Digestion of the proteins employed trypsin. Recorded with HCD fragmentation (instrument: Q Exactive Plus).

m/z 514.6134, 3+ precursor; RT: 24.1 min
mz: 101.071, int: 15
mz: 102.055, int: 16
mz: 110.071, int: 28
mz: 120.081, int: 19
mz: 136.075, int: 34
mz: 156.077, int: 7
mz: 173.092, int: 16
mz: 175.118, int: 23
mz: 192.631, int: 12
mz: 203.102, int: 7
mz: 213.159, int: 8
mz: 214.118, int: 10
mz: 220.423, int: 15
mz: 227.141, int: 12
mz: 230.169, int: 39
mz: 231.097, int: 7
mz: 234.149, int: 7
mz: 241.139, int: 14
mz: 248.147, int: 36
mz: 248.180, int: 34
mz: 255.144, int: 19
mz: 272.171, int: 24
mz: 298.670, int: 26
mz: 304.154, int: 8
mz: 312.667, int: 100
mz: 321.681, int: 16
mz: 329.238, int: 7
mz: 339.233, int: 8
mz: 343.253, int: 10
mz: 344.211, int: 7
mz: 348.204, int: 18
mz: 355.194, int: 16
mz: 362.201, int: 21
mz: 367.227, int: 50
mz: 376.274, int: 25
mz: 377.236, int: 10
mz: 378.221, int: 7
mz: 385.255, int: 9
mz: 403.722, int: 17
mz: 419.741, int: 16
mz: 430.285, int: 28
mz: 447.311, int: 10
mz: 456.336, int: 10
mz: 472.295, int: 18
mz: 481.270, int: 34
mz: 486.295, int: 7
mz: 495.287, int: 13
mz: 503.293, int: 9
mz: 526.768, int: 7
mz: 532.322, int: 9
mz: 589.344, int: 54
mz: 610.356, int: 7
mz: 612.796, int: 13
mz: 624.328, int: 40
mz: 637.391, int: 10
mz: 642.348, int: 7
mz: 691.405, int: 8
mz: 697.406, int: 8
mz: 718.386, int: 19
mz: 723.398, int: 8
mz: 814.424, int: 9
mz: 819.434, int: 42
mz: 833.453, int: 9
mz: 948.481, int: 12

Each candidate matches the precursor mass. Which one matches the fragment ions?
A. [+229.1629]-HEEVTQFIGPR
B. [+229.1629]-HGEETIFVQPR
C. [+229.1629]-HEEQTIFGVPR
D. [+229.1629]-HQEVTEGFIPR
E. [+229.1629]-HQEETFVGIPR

D. How many b and y ions match? 4 for A, 3 for B, 3 for C, 14 for D and 8 for E.

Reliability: high
Ions assigned:
| m/z | ion |
|---|---|
| 312.667 | b3++ |
| 589.344 | y5 |
| 367.227 | b1 |
| 819.434 | y7 |
| 624.328 | b3 |
| 230.169 | cleaved tag |
| 248.147 | b2++ |
| 110.071 | imm H |
| 272.171 | y2 |
| 175.118 | y1 |
| 362.201 | b4++ |
| 718.386 | y6 |
| 120.081 | imm F |
| 255.144 | y2-NH3 |
| 403.722 | b5-H2O++ |
| 102.055 | imm E |
| 101.071 | imm Q |
| 495.287 | b2 |
| 385.255 | y3 |
| 532.322 | y4 |
| 723.398 | b4 |
| 339.233 | a1 |
| 304.154 | b3-NH3++ |
| 203.102 | internal TE-CO |
| 231.097 | internal TE |